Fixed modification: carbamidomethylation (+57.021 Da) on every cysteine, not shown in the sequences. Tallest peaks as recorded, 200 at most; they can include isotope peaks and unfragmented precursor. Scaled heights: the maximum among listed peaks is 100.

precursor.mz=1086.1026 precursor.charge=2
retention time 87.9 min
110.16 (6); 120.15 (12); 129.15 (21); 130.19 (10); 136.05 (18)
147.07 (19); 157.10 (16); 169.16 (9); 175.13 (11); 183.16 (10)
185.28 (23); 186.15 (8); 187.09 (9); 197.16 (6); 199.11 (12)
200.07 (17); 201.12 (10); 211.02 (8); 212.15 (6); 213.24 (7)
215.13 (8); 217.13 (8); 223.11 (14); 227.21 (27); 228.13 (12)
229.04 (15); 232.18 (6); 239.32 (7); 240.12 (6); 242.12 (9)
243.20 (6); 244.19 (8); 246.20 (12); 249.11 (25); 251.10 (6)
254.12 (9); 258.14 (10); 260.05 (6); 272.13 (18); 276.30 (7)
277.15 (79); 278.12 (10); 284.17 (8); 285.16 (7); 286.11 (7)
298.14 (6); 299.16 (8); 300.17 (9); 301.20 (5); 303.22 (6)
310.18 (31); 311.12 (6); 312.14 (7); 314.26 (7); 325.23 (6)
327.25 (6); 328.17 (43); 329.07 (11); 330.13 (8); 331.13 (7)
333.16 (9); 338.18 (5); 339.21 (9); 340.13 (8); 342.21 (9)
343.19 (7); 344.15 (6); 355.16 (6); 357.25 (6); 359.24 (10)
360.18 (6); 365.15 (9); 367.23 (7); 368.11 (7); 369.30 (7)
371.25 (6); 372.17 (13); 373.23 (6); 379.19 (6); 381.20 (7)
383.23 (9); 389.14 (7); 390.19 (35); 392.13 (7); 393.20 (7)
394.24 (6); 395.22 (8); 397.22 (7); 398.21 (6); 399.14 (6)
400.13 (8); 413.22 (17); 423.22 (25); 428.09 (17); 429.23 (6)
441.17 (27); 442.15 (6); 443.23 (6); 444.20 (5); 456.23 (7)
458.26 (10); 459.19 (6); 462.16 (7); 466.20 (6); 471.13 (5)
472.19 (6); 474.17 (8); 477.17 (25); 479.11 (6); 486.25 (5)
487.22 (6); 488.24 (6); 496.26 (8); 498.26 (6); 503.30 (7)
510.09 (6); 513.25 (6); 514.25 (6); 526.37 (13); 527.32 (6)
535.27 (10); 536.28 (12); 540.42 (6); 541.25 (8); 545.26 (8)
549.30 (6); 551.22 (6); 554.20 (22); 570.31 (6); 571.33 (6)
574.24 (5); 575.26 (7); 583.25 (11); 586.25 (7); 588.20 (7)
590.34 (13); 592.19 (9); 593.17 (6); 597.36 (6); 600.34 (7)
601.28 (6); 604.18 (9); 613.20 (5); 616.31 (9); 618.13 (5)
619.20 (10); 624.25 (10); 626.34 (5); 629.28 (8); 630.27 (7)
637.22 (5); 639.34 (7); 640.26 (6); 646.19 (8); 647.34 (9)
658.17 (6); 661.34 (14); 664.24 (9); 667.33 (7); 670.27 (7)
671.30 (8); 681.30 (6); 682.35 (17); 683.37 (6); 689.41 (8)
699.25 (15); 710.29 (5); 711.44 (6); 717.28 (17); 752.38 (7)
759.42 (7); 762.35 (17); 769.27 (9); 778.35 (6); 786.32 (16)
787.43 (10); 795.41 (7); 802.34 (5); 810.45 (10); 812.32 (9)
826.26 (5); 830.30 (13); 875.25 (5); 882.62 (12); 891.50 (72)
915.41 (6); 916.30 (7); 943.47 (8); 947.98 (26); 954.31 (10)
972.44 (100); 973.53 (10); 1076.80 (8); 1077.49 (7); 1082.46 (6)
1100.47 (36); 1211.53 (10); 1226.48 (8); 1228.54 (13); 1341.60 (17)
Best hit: FELPETILQKPITALSGGEK (near certain, 99%)
Molecular formula: C99H163N23O31 | Calculated monoisotopic mass: 2170.1885 Da | Share of listed intensity explained: 29% | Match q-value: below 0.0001 | Precursor neutral mass: 2170.191 Da | Stretches of unproven order: F1-E2, L3-P4, P11-I12, S16-G17, G18-E19
Labelled peaks: [(147.07, "y1"), (249.11, "a2"), (258.14, "y2-H2O"), (277.15, "b2"), (333.16, "y3"), (372.17, "b3-H2O or y4-H2O"), (390.19, "y4 or b3"), (477.17, "y5"), (487.22, "b4"), (590.34, "y6"), (616.31, "b5"), (661.34, "y7"), (671.30, "y13++"), (699.25, "b6-H2O"), (717.28, "b6"), (762.35, "y8"), (802.34, "a7"), (812.32, "b7-H2O"), (830.30, "b7"), (891.50, "y17++ or b16++"), (943.47, "b8"), (947.98, "y18++"), (972.44, "y10"), (973.53, "y10 13C"), (1100.47, "y11"), (1228.54, "y12"), (1341.60, "y13")]

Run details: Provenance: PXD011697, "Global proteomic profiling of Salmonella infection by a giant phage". The sample is from Salmonella phage SPN3US. Sample details: material: cells; medium: M9CA medium with glucose. Proteolysis: trypsin. Spectrometer: Orbitrap Fusion Lumos. Fragments were measured at unit resolution, so match them within 0.5 m/z.